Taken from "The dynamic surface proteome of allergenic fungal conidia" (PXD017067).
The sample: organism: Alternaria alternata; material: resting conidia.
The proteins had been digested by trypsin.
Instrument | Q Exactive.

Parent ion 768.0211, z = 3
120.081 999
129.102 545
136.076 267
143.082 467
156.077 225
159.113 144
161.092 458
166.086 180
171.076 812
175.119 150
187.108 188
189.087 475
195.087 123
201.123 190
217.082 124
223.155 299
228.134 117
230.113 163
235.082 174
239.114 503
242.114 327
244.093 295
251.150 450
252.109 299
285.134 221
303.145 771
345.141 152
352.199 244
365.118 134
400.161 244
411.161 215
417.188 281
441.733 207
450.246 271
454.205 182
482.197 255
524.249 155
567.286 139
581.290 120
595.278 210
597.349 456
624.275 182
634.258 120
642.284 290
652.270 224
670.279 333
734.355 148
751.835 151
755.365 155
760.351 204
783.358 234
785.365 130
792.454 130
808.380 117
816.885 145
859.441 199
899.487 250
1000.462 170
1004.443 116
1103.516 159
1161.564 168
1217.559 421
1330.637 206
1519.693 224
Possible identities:
- STAGDTHLGGEDFDNRLVNHF - fairly confident
PTMs: none
Molecular formula: C98H144N30O35
Theoretical neutral mass: 2301.0410 Da
Mass error: +0.2 ppm
Backbone bonds with an ion: 8 of 20
Order taken from the database: S1-T2, A3-H7, G9-D12, F13-D14, N15-V18
Identified fragments:
imm F: 120.081
a2: 161.092
y1: 166.086
b2-18: 171.076
b2: 189.087
internal DT: 217.082
internal HL-28: 223.155
internal LGG: 228.134
internal TAG: 230.113
internal TH: 239.114
b3-18: 242.114
internal AGD: 244.093
internal HL: 251.150
internal NH: 252.109
y2-18: 285.134
y2: 303.145
internal TAGD: 345.141
internal THL: 352.199
y3-17: 400.161
internal GDTH: 411.161
y3: 417.188
y7-17(2+): 441.733
y7(2+): 450.246
y9(2+): 581.290
a7: 642.284
b7-18: 652.270
b7: 670.279
y13-17(2+): 751.835
a8: 755.365
y13(2+): 760.351
b8: 783.358
y14-17(2+): 808.380
y14(2+): 816.885
y7: 899.487
b19(2+): 1000.462
y13: 1519.693